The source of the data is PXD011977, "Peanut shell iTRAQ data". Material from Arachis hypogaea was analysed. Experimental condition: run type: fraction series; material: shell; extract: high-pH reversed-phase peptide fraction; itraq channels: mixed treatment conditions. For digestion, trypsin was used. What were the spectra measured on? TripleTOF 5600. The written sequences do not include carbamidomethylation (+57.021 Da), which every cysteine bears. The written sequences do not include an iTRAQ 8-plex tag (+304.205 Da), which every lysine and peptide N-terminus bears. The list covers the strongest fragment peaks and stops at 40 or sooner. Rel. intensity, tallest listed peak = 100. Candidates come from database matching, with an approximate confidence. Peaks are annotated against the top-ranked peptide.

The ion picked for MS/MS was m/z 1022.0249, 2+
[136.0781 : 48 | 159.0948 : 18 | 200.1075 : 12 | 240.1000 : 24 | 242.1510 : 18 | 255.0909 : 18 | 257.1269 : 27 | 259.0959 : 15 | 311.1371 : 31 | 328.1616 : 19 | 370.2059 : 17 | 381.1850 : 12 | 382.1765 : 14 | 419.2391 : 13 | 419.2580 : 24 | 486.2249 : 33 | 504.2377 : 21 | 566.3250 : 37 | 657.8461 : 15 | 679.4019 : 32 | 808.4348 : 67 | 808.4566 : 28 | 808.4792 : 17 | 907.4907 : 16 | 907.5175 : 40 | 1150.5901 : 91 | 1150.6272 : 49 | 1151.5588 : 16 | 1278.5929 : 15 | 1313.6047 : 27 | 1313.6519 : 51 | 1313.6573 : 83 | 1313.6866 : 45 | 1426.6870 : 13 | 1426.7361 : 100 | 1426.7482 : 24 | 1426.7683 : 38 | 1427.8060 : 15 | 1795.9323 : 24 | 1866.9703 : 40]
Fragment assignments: 504.2377 -> y5 | 419.2580 -> b1 +N | 566.3250 -> b2 +F | 679.4019 -> b3 +L | 808.4566 -> b4 +E | 907.5175 -> b5 +V | 1150.5901 -> b7 +DQ | 1313.6573 -> b8 +Y | 1426.7482 -> b9 +I | 1795.9323 -> b12 +IQQ | 1866.9703 -> b13 +A | 486.2249 -> y5-H2O | 328.1616 -> int(QQA) | 370.2059 -> int(IQQ) | 136.0781 -> immonium Y
Peptide matches:
- NFLEVDQYIIQQAAS - 50%
- NFLEVDQYLIQQAAS - 50%
These differ only by I and L, which have the same mass.
Measured neutral mass: 2042.035 Da